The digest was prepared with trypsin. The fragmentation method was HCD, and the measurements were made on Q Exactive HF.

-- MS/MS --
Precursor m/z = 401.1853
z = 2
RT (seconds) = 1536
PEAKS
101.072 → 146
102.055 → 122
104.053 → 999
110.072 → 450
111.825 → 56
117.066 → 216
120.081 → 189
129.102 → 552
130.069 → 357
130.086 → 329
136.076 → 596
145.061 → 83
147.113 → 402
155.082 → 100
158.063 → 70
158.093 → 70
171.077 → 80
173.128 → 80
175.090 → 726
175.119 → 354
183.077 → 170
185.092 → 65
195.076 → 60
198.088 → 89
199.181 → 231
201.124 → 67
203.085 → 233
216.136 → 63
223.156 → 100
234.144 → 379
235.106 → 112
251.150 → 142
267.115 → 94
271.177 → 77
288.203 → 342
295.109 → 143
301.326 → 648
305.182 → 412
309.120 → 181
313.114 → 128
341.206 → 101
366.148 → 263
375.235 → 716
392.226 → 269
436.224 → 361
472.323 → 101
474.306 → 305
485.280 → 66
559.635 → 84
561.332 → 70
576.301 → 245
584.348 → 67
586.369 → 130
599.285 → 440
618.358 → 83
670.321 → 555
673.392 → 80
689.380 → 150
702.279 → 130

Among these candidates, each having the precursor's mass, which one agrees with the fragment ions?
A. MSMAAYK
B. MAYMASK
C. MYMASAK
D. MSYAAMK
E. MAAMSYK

Chosen: B (MAYMASK). A count of matched b and y ions gives 2 for A, 8 for B, 4 for C, 2 for D and 4 for E.

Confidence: confident, 99%
Peak annotations: [(104.053, "imm(M)"), (175.090, "a2"), (136.076, "imm(Y)"), (670.321, "y6"), (129.102, "y1-H2O"), (599.285, "y5"), (305.182, "y3"), (147.113, "y1"), (234.144, "y2"), (436.224, "y4"), (130.086, "y1-NH3"), (366.148, "b3"), (203.085, "b2"), (295.109, "YM internal"), (235.106, "AY internal"), (267.115, "YM-CO internal"), (216.136, "y2-H2O")]